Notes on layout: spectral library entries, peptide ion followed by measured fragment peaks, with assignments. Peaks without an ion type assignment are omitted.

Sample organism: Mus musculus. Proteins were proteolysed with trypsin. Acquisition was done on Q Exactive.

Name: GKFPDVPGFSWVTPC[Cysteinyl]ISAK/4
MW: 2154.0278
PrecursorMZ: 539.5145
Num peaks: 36
155.0813 28 internal PG
159.0913 25 Imm-W
185.0919 6 internal PD-CO
186.1234 22 b2
201.1230 8 y2-NH3
213.0868 28 internal PD
218.1499 6 y2
246.1239 12 internal SW-CO
274.1161 18 internal SW
302.1494 17 internal PGF
305.1805 25 y3
312.1560 14 internal PDV
315.1811 19 b3-H2O
320.0731 21 internal PC[Cysteinyl]
333.1917 30 b3
360.1553 29 internal FPD
369.1694 37 y6++
389.1811 18 internal PGFS
418.2649 17 y4
419.6919 7 y7++
421.1190 5 internal TPC[Cysteinyl]
433.1566 11 internal PC[Cysteinyl]I
459.2202 6 internal FPDV
520.1896 6 internal VTPC[Cysteinyl]
527.2610 8 b5-H2O
545.2710 44 b5
575.2614 28 internal PGFSW
591.2224 7 internal PC[Cysteinyl]ISA
626.3301 14 b6-H2O
640.2784 19 y5
644.3423 21 b6
737.3301 100 y6
838.3780 54 y7
937.4500 23 y8
1123.5310 7 y9
1210.5560 6 y10
Reliability: highly likely

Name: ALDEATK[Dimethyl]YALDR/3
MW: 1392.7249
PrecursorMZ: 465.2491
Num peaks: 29
102.0554 4 Imm-E
112.0872 7 Imm-R-NH3
136.0757 7 Imm-Y
157.1335 97 a2
158.0919 8 y1-NH3
175.1189 72 y1
185.1285 24 b2
201.1239 4 internal LD-CO
217.0818 9 internal DE-CO
229.1176 6 internal LD
245.0767 16 internal DE
273.1188 6 y2-NH3
300.1549 3 b3
316.1143 4 internal DEA
397.2325 5 y6++
403.2286 3 y3
447.7566 13 y7++
458.2574 3 internal EATK[Dimethyl]
474.2677 10 y4
483.2740 33 y8++
538.7897 14 y9-H2O++
547.7955 47 y9++
596.3024 8 y10-H2O++
605.3090 100 y10++
637.3301 16 y5
661.8507 10 y11++
793.4559 5 y6
894.5093 4 y7
920.4728 6 b8
Reliability: highly likely